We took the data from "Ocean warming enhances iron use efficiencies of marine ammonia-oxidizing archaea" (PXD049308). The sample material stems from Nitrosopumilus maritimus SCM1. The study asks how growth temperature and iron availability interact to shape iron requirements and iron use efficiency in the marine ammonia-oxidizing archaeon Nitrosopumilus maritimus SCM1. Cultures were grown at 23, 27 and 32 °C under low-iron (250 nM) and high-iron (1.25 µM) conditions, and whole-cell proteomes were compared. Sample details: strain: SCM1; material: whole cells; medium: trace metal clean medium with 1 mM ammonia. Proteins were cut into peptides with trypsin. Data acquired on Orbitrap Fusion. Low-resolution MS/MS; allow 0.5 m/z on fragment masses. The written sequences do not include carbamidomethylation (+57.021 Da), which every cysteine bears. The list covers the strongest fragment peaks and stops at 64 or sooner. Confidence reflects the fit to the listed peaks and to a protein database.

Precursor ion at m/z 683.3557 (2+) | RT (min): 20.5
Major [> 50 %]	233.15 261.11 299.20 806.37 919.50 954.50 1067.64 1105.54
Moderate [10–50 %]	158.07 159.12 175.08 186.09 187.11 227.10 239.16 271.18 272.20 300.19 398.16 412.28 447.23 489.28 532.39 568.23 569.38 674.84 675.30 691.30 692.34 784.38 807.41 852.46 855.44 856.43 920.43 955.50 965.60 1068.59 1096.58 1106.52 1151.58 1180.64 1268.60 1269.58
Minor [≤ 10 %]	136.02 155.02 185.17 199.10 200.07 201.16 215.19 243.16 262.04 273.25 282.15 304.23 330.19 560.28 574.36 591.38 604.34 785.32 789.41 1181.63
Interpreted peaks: 136.02 = imm(Y); 158.07 = a2 or y1-NH3; 175.08 = y1; 186.09 = b2; 271.18 = a3; 282.15 = b3-NH3; 299.20 = b3; 412.28 = b4; 568.23 = y4; 784.38 = y6; 855.44 = y7; 856.43 = y7 isotope; 954.50 = y8; 955.50 = y8 isotope; 1067.64 = y9; 1068.59 = y9 isotope; 1180.64 = y10; 1181.63 = y10 isotope
Candidates:
* NAIIVATDYETR (confidence 0.99)
Formula: C59H96N16O21; Precursor error: +2.4 ppm; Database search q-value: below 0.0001; Protein: Pyridoxamine 5'-phosphate oxidase-related FMN-binding (Nmar_0941, A9A2C6); Residues: 40-51; Protein's organism: Nitrosopumilus maritimus; Residues whose order the peaks leave open: N1-A2, T7-D8, Y9-T11